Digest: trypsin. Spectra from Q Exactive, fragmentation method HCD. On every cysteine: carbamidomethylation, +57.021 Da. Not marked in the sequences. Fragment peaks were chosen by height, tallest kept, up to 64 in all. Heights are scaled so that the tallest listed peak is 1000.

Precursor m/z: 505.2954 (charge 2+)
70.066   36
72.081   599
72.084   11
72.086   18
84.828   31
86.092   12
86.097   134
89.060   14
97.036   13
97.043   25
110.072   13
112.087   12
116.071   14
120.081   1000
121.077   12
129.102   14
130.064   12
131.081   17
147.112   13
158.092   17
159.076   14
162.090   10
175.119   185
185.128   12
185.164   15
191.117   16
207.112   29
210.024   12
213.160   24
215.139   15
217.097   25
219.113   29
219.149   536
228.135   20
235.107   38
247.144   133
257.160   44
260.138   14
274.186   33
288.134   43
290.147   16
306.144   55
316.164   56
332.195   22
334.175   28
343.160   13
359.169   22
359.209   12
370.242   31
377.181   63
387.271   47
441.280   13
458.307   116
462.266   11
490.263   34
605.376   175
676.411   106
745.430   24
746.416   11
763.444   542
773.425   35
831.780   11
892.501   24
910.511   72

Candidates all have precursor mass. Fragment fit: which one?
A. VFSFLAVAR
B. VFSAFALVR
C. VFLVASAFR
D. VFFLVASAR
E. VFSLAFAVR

B
Per candidate, the matched b and y ions number 6 for A, 10 for B, 4 for C, 4 for D and 7 for E.

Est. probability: 99%
Peak identities: 175.119 [y1]; 274.186 [y2]; 387.271 [y3]; 458.307 [y4]; 605.376 [y5]; 676.411 [y6]; 763.444 [y7]; 910.511 [y8]; 247.144 [b2]; 334.175 [b3]; 158.092 [y1-NH3]; 257.160 [y2-NH3]; 370.242 [y3-NH3]; 441.280 [y4-NH3]; 745.430 [y7-H2O]; 746.416 [y7-NH3]; 892.501 [y8-H2O]; 316.164 [b3-H2O]; 219.149 [a2]; 131.081 [int SA-CO]; 159.076 [int SA]; 185.128 [int AL]; 185.164 [int LV-CO]; 191.117 [int AF-CO]; 207.112 [int FS-CO]; 213.160 [int LV]; 217.097 [int FS-H2O]; 219.113 [int AF]; 235.107 [int FS]; 288.134 [int FSA-H2O]; 290.147 [int AFA]; 306.144 [int FSA]; 332.195 [int FAL]; 377.181 [int SAFA]; 72.081 [Imm-V]; 86.097 [Imm-L/I]; 112.087 [Imm-R-NH3]; 120.081 [Imm-F]